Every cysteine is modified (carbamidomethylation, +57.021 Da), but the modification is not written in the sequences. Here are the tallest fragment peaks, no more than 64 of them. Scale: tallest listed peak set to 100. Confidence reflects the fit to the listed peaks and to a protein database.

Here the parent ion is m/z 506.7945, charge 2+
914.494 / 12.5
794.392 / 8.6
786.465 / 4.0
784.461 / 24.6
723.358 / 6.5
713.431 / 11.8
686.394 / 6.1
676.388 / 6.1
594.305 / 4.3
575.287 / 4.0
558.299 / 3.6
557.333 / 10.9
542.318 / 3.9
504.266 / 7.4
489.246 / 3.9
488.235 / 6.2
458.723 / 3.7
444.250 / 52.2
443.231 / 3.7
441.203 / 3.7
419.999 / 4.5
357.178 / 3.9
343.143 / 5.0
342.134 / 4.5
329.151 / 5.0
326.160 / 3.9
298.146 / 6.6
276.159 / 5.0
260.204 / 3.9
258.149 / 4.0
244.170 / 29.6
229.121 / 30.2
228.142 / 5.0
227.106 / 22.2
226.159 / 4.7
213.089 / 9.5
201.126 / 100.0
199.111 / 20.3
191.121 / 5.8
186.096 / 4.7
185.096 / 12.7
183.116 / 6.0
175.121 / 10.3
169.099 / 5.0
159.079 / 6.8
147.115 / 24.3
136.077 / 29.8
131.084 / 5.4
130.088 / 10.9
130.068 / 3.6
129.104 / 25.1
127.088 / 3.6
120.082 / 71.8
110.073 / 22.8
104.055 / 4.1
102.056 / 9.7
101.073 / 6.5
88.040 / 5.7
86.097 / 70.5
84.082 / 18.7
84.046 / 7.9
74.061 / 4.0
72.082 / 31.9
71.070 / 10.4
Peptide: DIAGVIPAEK
Confidence: 99%
Mods: none
Mass error: +14.2 ppm
Explained intensity: 52%
Cleavages seen: 7 of 9
Protein's organism: Homo sapiens
Precursor neutral mass: 1011.574 Da
Stretches of unproven order: D1-I2, P7-A8
Ion assignments: 147.12 -> y(1), 276.16 -> y(2), 444.25 -> y(4), 557.33 -> y(5), 713.43 -> y(7), 784.46 -> y(8), 229.12 -> b(2), 357.18 -> b(4), 129.10 -> y(1)-H2O, 130.09 -> y(1)-NH3, 258.15 -> y(2)-H2O, 88.04 -> a(1), 201.13 -> a(2), 169.10 -> PA internal, 72.08 -> V immonium, 84.05 -> E-H2O immonium, 84.08 -> K-NH3 immonium, 86.10 -> L/I immonium, 102.06 -> E immonium

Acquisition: Sampled organism(s): Homo sapiens. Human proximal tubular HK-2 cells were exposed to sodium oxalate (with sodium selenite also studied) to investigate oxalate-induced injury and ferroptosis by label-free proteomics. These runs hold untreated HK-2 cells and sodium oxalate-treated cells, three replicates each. Experimental condition: strain: HK-2; material: cells; treatment: sodium oxalate. Protease used: trypsin. Measured on Q Exactive (HCD).